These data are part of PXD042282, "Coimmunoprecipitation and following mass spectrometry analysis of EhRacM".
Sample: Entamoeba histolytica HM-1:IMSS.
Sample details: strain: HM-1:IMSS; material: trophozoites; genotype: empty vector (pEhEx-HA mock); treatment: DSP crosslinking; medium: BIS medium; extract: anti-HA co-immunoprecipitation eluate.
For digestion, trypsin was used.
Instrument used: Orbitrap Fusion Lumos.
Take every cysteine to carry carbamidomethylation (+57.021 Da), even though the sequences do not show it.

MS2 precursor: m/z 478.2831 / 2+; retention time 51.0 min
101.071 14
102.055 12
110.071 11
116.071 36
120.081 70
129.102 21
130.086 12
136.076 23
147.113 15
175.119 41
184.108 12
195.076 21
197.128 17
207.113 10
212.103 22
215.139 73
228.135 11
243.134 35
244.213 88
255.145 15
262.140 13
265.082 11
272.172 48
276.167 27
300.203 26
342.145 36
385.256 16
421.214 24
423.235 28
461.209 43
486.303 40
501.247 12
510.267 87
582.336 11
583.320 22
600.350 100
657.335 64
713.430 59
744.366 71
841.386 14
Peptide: ELINTIPR (99%)
Mods: none; Precursor error: +1.9 ppm; Share of listed intensity explained: 36%; Bond coverage: 6 of 7; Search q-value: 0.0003; Residues whose order the peaks leave open: E1-L2
Explained peaks:
101.071 14 unknown
102.055 12 a1
110.071 11 unknown
116.071 36 unknown
120.081 70 unknown
129.102 21 unknown
130.086 12 unknown
136.076 23 unknown
147.113 15 unknown
175.119 41 y1
184.108 12 unknown
195.076 21 unknown
197.128 17 unknown
207.113 10 unknown
212.103 22 unknown
215.139 73 a2
228.135 11 unknown
243.134 35 b2
244.213 88 unknown
255.145 15 y2-NH3
262.140 13 unknown
265.082 11 unknown
272.172 48 y2
276.167 27 unknown
300.203 26 unknown
342.145 36 unknown
385.256 16 y3
421.214 24 unknown
423.235 28 unknown
461.209 43 unknown
486.303 40 y4
501.247 12 unknown
510.267 87 unknown
582.336 11 y5-H2O
583.320 22 y5-NH3
600.350 100 y5
657.335 64 unknown
713.430 59 y6
744.366 71 unknown
841.386 14 unknown
Likely co-fragmented peptide: NPSFSFTR [z=2] - b2 = 212.103; y2 = 276.167; y3 = 423.235; y4 = 510.267; y5 = 657.335; y6 = 744.366